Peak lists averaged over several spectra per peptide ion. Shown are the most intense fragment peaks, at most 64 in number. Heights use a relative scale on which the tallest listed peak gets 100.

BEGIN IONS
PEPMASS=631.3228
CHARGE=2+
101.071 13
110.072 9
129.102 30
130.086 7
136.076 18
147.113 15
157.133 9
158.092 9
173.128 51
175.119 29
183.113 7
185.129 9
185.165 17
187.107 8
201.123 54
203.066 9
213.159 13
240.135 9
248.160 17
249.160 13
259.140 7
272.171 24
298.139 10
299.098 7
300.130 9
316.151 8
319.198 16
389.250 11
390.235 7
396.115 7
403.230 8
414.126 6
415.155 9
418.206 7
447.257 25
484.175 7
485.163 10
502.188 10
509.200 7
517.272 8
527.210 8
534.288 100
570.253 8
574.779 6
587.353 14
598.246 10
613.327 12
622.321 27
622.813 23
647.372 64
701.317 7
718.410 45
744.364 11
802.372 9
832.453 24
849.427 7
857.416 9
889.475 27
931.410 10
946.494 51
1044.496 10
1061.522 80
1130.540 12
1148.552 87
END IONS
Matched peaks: 147.113 -> y1+; 248.160 -> y2+; 319.198 -> y3+; 390.235 -> y4+; 447.257 -> y5+; 534.288 -> y6+; 647.372 -> y7+; 718.410 -> y8+; 832.453 -> y9+; 889.475 -> y10+; 946.494 -> y11+; 1061.522 -> y12+; 1148.552 -> y13+; 574.779 -> y13++; 201.123 -> b2+; 316.151 -> b3+; 129.102 -> y1-H2O+; 130.086 -> y1-NH3+; 1044.496 -> y12-NH3+; 1130.540 -> y13-H2O+; 183.113 -> b2-H2O+; 298.139 -> b3-H2O+; 527.210 -> b6-NH3+; 598.246 -> b7-NH3+; 173.128 -> a2+; 622.321 -> precursor-H2O++; 622.813 -> precursor-NH3++; 157.133 -> int(AI-CO); 185.129 -> int(AI); 203.066 -> int(SD); 300.130 -> int(GGNA)
Likeliest peptide: ISDGGNAISGAATK (prob. 0.99)
Formula: C51H88N16O21 | Explained intensity: 71% | Order not shown by the fragments: none

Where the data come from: Sample species: Escherichia coli. MS2 fragmentation method: HCD.